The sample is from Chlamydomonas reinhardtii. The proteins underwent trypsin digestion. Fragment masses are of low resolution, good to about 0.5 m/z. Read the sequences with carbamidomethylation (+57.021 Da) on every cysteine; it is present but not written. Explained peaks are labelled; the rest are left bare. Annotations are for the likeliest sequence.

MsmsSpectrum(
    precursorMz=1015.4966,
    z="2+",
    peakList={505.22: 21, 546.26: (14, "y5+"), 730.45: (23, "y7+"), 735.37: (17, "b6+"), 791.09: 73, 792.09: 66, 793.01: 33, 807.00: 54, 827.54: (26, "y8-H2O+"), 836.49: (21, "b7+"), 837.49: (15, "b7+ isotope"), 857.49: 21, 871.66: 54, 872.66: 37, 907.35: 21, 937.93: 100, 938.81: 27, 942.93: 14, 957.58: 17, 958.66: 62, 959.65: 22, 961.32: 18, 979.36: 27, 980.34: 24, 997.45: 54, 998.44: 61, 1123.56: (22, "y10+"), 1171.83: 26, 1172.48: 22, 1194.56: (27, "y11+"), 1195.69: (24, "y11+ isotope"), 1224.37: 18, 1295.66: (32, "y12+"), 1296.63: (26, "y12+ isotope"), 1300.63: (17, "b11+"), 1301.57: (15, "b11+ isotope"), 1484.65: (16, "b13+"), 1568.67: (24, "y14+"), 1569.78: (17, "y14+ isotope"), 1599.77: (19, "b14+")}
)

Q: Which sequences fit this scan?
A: KAYVCLTADYDALDVANK, secure

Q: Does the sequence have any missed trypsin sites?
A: After K1; 1 in total.

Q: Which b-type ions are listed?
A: b6, b7, b11, b13 and b14.